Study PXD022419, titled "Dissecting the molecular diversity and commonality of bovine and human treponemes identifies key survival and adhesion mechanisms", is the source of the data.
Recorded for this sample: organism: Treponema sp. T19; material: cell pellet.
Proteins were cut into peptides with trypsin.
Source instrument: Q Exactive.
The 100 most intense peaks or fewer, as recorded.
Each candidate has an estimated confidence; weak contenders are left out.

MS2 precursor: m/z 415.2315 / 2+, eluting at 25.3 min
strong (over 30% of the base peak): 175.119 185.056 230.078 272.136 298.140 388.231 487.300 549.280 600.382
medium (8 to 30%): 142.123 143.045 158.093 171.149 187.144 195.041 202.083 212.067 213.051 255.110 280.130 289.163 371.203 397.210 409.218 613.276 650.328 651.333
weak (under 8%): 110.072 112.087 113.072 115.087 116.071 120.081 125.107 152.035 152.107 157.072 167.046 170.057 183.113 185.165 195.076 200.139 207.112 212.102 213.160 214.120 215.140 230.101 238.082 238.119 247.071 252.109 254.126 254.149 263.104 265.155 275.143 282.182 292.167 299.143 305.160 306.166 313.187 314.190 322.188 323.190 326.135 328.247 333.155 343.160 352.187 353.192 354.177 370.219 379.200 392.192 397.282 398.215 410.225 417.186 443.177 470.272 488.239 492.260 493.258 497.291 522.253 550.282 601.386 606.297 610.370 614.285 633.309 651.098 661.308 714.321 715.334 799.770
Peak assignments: [(388.231, "y3+"), (487.300, "y4+"), (230.078, "b2+"), (175.119, "y1+"), (272.136, "y2-NH3+"), (600.382, "y5+"), (213.051, "b2-NH3+"), (212.067, "b2-H2O+"), (202.083, "a2+"), (158.093, "y1-NH3+"), (371.203, "y3-NH3+"), (289.163, "y2+"), (214.120, "internal VN"), (470.272, "y4-NH3+"), (112.087, "immonium R-NH3"), (185.165, "internal IV-CO"), (213.160, "internal IV"), (343.160, "b3+"), (313.187, "internal VVN"), (370.219, "y3-H2O+"), (326.135, "b3-NH3+"), (601.386, "y5+ iso1"), (314.190, "internal VVN iso1")]
Proposed sequence: DNIVVNR (confidence 99%)
Calculated mass: 828.4454 Da; Precursor error: +3.7 ppm; Share of listed intensity explained: 56%; Backbone bonds with an ion: 5 of 6; Stretches of unproven order: D1-N2